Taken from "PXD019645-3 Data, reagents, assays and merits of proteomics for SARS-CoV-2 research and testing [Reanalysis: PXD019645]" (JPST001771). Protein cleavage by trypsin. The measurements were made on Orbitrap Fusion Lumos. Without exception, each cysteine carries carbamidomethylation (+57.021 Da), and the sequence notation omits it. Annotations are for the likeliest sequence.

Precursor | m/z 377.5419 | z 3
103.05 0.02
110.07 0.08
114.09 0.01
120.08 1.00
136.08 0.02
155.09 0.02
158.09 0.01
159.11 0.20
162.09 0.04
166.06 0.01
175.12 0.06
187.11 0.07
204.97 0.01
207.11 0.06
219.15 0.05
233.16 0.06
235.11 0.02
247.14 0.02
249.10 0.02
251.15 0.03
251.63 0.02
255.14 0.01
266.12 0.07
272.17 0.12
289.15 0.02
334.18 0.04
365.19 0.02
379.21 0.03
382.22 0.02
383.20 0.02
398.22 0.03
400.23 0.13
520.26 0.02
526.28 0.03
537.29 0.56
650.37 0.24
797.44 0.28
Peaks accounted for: y1 +R 175.12 | y2 +P 272.17 | y3 +Q 400.23 | y4 +H 537.29 | y5 +I 650.37 | y6 +F 797.44 | b2 +FS 235.11 | b3 +V 334.18 | y1-NH3 158.09 | y2-NH3 255.14 | y3-H2O 382.22 | y3-NH3 383.20 | y4-NH3 520.26 | a2 207.11 | internal SV-CO 159.11 | internal SV 187.11 | internal VF-CO 219.15 | internal VF 247.14 | internal IH 251.15 | internal HQ 266.12 | internal IHQ 379.21 | internal FIH 398.22 | internal FIHQ 526.28 | imm H 110.07 | imm F 120.08
Matches:
1. FSVFIHQPR (confident)
PTMs: none
Intensity explained: 92%
Neutral mass: 1129.604 Da